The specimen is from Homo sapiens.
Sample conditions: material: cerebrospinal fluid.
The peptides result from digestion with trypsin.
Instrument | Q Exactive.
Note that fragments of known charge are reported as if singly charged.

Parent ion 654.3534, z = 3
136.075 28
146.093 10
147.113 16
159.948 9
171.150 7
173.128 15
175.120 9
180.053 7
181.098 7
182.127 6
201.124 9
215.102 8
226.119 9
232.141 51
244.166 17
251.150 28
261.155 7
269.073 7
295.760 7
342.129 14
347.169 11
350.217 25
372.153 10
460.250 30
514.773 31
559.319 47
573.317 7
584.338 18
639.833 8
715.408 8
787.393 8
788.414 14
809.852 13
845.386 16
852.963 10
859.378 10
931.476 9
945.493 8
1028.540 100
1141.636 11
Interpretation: AGQDVVLHLPTDGVVLDGR
Probability: 0.99
Chemical formula: C85H141N25O28 | Calculated monoisotopic mass: 1960.0378 Da | Error: +0.3 ppm | Explained intensity: 61% | Bond coverage: 13 of 18 | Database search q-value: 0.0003 | From protein: Low-density lipoprotein receptor-related protein 11 (LRP11, Q86VZ4) | Residues: 214-232 | Neutral mass: 1960.038 Da
Fragment annotation: {"y1+": 175.120, "internal-DV": 215.102, "y2+": 232.141, "internal-LH": 251.150, "y3+": 347.169, "internal-VLH": 350.217, "b4+": 372.153, "y4+": 460.250, "y10++": 514.773, "y5+": 559.319, "y12++": 639.833, "y7+": 715.408, "y16++": 852.963, "y9+": 931.476, "y18++": 945.493, "y10+": 1028.540, "y11+": 1141.636}